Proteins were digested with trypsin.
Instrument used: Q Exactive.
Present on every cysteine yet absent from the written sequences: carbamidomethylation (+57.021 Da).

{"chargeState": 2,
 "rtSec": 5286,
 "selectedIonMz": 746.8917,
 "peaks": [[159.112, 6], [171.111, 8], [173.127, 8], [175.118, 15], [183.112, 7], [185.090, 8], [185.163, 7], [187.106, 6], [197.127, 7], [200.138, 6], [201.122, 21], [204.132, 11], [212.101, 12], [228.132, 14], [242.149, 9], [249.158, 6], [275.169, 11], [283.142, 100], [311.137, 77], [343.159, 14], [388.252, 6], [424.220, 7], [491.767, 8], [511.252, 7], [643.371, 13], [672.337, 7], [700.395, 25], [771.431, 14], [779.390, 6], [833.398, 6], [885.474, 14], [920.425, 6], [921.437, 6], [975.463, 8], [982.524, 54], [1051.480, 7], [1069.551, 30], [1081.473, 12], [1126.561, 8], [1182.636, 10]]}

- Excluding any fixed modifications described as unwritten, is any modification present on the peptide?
  No reportable modification.

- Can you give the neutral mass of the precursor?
  The expression (m/z − 1.00728) × 2 evaluates to 1491.769 Da.

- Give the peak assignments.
  204.132	y2 +GK
275.169	y3 +A
388.252	y4 +L
643.371	y7 +PSA
700.395	y8 +G
771.431	y9 +A
885.474	y10 +N
982.524	y11 +P
491.767	y11^2
1069.551	y12 +S
1182.636	y13 +L
311.137	b2 +FY
424.220	b3 +L
511.252	b4 +S
187.106	y2-NH3
283.142	a2
173.127	LS-CO internal
183.112	LS-H2O internal
185.090	SP internal
201.122	LS internal
212.101	PN internal
242.149	LAG internal

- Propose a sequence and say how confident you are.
  FYLSPNAGPSALAGK
Match probability: 99%

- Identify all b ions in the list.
  b2, b3 and b4.

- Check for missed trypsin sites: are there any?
  None.

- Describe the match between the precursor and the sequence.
  Since the calculated m/z is 746.8934, the error works out to -2.2 ppm.